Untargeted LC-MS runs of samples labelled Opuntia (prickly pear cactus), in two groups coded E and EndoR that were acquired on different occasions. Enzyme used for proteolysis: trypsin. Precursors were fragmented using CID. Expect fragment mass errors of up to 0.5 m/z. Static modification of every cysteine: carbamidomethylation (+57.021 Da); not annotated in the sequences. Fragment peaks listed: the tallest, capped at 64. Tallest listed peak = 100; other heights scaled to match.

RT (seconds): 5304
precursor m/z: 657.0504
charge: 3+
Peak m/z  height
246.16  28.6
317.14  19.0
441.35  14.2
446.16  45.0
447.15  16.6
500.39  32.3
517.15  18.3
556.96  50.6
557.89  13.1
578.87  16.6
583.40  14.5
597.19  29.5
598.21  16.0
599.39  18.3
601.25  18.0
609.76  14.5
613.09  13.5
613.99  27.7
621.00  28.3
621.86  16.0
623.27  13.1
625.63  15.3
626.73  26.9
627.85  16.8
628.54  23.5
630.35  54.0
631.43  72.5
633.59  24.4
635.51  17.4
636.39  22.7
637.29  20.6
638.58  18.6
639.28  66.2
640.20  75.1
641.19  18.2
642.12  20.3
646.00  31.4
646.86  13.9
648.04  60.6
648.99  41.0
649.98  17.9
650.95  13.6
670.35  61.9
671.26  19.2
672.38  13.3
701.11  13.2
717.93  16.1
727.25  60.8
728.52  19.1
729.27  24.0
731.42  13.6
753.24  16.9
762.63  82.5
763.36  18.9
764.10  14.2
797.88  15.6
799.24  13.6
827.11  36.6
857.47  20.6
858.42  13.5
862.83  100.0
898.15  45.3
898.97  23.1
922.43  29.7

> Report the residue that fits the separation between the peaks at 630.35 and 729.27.
Here the gap is 98.92, a match for valine (V) with its residue mass of 99.07.

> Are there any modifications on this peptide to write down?
None to report.

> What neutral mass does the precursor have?
1968.129 Da, from (m/z − 1.00728) × 3.

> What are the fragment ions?
| m/z | ion |
|---|---|
| 246.16 | y2 |
| 317.14 | y3 |
| 446.16 | y4 |
| 517.15 | y5 |
| 630.35 | y6 |
| 729.27 | y7 |
| 631.43 | b5 |
| 500.39 | b9++ |
| 621.00 | b11++ |
| 727.25 | b13++ |
| 762.63 | b14++ |
| 827.11 | b15++ |
| 862.83 | b16++ |
| 898.15 | b17++ |
| 556.96 | y11++ or b10++ |
| 670.35 | b12++ or y13++ |
| 857.47 | y8 or b7 |
| 447.15 | y4 iso1 |

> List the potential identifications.
- RQAQFLLAAIQVIAEAAR - very high, 99%

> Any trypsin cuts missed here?
Uncut after R1; total 1.

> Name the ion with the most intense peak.
The signal at m/z 862.83 is annotated b16++: the first 16 residues (RQAQFLLAAIQVIAEA), charge 2+.